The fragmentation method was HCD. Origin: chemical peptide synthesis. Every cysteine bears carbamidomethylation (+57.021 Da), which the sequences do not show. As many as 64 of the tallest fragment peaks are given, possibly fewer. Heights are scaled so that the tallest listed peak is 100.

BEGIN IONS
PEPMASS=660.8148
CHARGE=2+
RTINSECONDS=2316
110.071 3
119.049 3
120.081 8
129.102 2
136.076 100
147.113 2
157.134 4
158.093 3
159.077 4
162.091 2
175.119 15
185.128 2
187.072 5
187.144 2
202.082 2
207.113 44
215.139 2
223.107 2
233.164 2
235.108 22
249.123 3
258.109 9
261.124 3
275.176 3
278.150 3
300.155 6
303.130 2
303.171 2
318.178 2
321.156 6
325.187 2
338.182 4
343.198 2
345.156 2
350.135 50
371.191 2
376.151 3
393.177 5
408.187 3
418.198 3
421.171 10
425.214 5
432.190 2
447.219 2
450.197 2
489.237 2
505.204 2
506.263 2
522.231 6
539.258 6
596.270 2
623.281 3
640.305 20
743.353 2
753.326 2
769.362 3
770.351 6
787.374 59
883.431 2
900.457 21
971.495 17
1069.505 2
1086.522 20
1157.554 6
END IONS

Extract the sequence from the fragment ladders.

The precursor ion at m/z 660.8148 carries charge 2+, so its neutral mass is 1319.615 Da.

y series, reading in from the C-terminus, initial value water plus a proton (19.018):
y1 175.119: +156.101 = R
y2 338.182: +163.063 = Y
y3 425.214: +87.032 = S
y4 539.258: +114.044 = N
y5 640.305: +101.047 = T
y6 787.374: +147.069 = F
y7 900.457: +113.083 = L/I
y8 971.495: +71.038 = A
y9 1086.522: +115.027 = D
y10 1157.554: +71.032 = A
Interval from the last y ion to the full peptide (MH+): 163.07 = Y

In the b series, reading runs from the N-terminus and begins at a proton (1.007):
b2 235.108: +234.101 = possibly A + Y, or F + S, or H + P
b3 350.135: +115.027 = D
b4 421.171: +71.036 = A

The peptide in the match is YADAIFTNSYR, at 1319.615 Da by calculation. The steps do not tell L from I, so the letters chosen there are not shown by the ladders.

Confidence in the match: firm
Identified fragments:
120.08,imm(F)
136.08,imm(Y)
157.13,AI-CO internal
158.09,y1-NH3
159.08,AD-CO internal
175.12,y1
185.13,AI internal
187.07,AD internal
202.08,NS internal
207.11,a2
235.11,b2
249.12,FT internal
258.11,ADA internal
300.16,DAI internal
303.13,TNS internal
321.16,y2-NH3
338.18,y2
350.14,b3
371.19,ADAI internal
393.18,a4
408.19,y3-NH3
421.17,b4
425.21,y3
450.20,FTNS internal
522.23,y4-NH3
539.26,y4
623.28,y5-NH3
640.31,y5
769.36,y6-H2O
770.35,y6-NH3
787.37,y6
883.43,y7-NH3
900.46,y7
971.50,y8
1086.52,y9
1157.55,y10